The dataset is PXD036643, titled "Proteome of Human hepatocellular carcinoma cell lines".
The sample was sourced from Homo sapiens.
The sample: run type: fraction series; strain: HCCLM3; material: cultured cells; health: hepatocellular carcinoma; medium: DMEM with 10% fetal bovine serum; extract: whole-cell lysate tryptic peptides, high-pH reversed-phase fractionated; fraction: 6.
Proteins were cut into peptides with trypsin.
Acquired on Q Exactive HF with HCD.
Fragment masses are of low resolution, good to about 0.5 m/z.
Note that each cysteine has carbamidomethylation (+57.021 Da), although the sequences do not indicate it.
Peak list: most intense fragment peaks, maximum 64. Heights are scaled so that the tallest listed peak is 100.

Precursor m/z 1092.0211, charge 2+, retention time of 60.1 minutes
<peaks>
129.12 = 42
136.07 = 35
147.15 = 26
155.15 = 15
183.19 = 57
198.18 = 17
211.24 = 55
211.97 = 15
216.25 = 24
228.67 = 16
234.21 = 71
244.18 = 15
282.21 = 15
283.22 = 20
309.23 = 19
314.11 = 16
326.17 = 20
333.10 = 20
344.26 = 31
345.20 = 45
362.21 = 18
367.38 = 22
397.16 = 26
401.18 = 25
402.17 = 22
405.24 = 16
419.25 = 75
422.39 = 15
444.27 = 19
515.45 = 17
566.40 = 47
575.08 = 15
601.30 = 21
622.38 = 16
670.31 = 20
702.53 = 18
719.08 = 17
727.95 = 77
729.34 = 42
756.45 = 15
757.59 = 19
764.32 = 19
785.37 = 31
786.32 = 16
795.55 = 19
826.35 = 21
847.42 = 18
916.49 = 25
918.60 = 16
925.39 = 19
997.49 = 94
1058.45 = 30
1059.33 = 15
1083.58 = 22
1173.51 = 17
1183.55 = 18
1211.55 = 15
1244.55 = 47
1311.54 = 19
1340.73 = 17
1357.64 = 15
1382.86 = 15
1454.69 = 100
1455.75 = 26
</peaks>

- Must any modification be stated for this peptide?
  Nope.

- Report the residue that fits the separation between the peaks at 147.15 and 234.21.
  The observed gap, 87.06, agrees with the residue mass of serine (S), 87.03.

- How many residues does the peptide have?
  Residue count: 19.

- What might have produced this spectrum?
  {"PLADTMRPDTLQDYFGQSK": "99%"}

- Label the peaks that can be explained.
  y1-H2O = 129.12, imm Y = 136.07, y1 = 147.15, a2 = 183.19, b2 = 211.24, y2-H2O = 216.25, y2 = 234.21, b3 = 282.21, y3-NH3 = 345.20, y3 = 362.21, b4 = 397.16, y4-H2O = 401.18, y4 = 419.25, y5 = 566.40, a6 = 601.30, b12^2 = 670.31, b13^2 = 727.95, y6 = 729.34, b7 = 785.37, b7+i = 786.32, y7-H2O = 826.35, b9 = 997.49, b11 = 1211.55, b13 = 1454.69, b13+i = 1455.75

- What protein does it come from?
  ATPase WRNIP1 (WRNIP1, Q96S55), residues 226 to 244.

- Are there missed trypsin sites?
  None.

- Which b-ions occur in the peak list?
  b2, b3, b4, b7, b9, b11, b12 and b13.